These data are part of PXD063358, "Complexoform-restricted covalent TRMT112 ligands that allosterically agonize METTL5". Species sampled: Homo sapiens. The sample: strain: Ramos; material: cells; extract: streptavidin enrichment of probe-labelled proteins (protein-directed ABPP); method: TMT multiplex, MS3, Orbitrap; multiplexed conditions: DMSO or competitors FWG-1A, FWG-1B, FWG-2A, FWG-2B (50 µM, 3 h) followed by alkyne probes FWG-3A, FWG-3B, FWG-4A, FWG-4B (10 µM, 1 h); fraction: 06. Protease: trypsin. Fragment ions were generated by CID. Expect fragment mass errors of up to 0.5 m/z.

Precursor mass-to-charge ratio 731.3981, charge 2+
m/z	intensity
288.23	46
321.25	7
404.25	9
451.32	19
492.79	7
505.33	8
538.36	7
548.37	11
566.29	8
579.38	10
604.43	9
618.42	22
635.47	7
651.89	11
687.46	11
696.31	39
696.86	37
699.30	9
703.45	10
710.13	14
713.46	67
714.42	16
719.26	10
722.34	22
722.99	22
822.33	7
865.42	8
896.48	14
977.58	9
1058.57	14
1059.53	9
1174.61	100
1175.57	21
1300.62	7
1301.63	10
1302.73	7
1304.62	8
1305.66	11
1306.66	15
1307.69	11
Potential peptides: {"[+304.2071]-VTVYEYDIR": "99%"}
Modified residues: a TMTpro tag on the N-terminus
Precursor mass error: -1.3 ppm
Intensity explained: 38%
Bond coverage: 5 of 8
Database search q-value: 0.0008
Protein match: Kelch repeat and BTB domain-containing protein 6 (KBTBD6, Q86V97)
Position in protein: 583-591
Observed mass: 1460.782 Da
Residues the ladder does not order: Y4-E5, Y6-D7, I8-R9
Explained peaks:
288.23	46	y2
321.25	7	n/a
404.25	9	b1
451.32	19	n/a
492.79	7	n/a
505.33	8	b2
538.36	7	n/a
548.37	11	y4-H2O
566.29	8	y4
579.38	10	n/a
604.43	9	b3
618.42	22	n/a
635.47	7	n/a
651.89	11	n/a
687.46	11	n/a
696.31	39	n/a
696.86	37	n/a
699.30	9	n/a
703.45	10	n/a
710.13	14	n/a
713.46	67	n/a
714.42	16	n/a
719.26	10	n/a
722.34	22	precursor-H2O^2
722.99	22	n/a
822.33	7	n/a
865.42	8	n/a
896.48	14	b5
977.58	9	n/a
1058.57	14	y8
1059.53	9	n/a
1174.61	100	b7
1175.57	21	b7 13C
1300.62	7	n/a
1301.63	10	n/a
1302.73	7	n/a
1304.62	8	n/a
1305.66	11	n/a
1306.66	15	n/a
1307.69	11	n/a